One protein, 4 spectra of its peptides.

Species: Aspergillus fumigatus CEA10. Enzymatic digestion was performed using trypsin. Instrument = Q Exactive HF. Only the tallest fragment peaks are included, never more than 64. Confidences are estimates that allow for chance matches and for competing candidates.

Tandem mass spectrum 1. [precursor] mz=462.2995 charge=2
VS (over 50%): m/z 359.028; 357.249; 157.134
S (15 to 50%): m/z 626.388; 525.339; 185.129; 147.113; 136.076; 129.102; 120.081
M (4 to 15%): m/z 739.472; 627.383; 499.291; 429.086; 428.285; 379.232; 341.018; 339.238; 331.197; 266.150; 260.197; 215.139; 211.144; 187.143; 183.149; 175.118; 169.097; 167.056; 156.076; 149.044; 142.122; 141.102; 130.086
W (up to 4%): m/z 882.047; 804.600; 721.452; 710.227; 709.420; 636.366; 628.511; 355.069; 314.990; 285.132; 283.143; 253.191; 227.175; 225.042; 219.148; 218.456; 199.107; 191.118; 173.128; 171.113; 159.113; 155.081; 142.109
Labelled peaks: y1 147.113 | y2 260.197 | y3 357.249 | y4 428.285 | y5 525.339 | y6 626.388 | y7 739.472 | b2 185.129 | y1-H2O 129.102 | y1-NH3 130.086 | y3-H2O 339.238 | a2 157.134 | PA-CO internal 141.102 | PA internal 169.097 | TP-CO internal 171.113 | PL-CO internal 183.149 | LT-CO internal 187.143 | TP internal 199.107 | PL internal 211.144 | LT internal 215.139 | LL internal 227.175 | PAP internal 266.150 | PAPL internal 379.232
Assignment: ALLTPAPLK
Certainty: firm

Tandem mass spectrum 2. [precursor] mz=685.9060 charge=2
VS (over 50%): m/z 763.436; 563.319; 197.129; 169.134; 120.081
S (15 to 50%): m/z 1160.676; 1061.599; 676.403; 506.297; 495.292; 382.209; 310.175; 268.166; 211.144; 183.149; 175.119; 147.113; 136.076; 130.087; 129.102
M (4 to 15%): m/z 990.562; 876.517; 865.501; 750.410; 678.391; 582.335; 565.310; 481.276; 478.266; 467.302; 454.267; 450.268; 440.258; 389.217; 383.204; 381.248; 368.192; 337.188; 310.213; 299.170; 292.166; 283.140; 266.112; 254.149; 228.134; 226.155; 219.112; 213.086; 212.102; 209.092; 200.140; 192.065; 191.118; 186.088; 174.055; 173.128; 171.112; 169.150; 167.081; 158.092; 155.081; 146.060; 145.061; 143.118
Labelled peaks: y1 147.113 | y2 310.175 | y4 506.297 | y5 563.319 | y6 676.403 | y7 763.436 | y8 876.517 | y9 990.562 | y10 1061.599 | y11 1160.676 | b2 211.144 | b3 310.213 | b4 381.248 | b5 495.292 | y1-H2O 129.102 | y1-NH3 130.087 | y2-H2O 292.166 | b5-NH3 478.266 | a2 183.149 | VA-CO internal 143.118 | GP internal 155.081 | AN-CO internal 158.092 | PV-CO internal 169.134 | VA internal 171.112 | AN internal 186.088 | PV internal 197.129 | NI-CO internal 200.140 | NI internal 228.134 | GPV internal 254.149 | PVA internal 268.166 | ANI internal 299.170 | PVAN internal 382.209 | imm. Y 136.076
Assignment: IPVANISIGPVYK
Certainty: firm

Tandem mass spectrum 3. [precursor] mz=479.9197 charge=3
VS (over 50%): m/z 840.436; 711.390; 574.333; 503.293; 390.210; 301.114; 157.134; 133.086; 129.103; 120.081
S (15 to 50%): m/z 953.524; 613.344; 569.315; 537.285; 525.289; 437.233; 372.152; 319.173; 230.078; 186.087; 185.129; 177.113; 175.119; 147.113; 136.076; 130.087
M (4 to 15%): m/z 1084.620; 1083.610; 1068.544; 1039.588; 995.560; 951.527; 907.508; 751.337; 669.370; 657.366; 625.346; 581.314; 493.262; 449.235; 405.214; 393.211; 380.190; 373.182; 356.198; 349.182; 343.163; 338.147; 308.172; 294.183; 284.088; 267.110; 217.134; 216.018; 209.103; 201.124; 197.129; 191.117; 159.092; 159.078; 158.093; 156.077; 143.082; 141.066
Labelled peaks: y1 175.119 | y3 319.173 | y4 390.210 | y5 503.293 | y6 574.333 | y7 711.390 | y7²⁺ 356.198 | y8 840.436 | y9 953.524 | y10 1068.544 | b2 185.129 | y1-NH3 158.093 | y4-NH3 373.182 | a2 157.134 | AND internal 301.114 | EHA internal 338.147 | NDL internal 343.163 | AAND internal 372.152
Assignment: IAANDLEHAIAGSR
Certainty: firm

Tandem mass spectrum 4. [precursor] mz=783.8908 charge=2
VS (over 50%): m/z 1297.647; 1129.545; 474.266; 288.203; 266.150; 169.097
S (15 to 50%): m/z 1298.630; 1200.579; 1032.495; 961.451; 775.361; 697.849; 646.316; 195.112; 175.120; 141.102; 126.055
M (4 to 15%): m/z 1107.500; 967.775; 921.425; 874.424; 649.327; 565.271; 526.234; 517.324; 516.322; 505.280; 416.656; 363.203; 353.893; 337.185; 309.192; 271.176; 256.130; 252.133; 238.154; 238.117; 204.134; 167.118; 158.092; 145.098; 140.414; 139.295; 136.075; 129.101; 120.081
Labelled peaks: y1 175.120 | y2 288.203 | y4 474.266 | y6 646.316 | y7 775.361 | y8 874.424 | y9 961.451 | y10 1032.495 | y11 1129.545 | y11²⁺ 565.271 | y12 1200.579 | y13 1297.647 | y13²⁺ 649.327 | y14²⁺ 697.849 | y1-NH3 158.092 | y2-NH3 271.176 | b3-H2O 252.133 | a2 145.098 | PA-CO internal 141.102 | PP-CO internal 167.118 | PA internal 169.097 | PP internal 195.112 | PAS-H2O internal 238.117 | PAS internal 256.130 | PPA internal 266.150 | PAPA internal 337.185 | PPAP internal 363.203
Assignment: ATPPAPASVEGDGEIR
Certainty: firm

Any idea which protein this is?
Eukaryotic translation initiation factor 5B (KXV57_009449, A0A8H4ICF4).

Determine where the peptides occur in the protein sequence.
ATPPAPASVEGDGEIR (113-128), ALLTPAPLK (748-756), IAANDLEHAIAGSR (778-791), IPVANISIGPVYK (848-860).

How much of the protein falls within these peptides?
52 of 1068 residues (5%).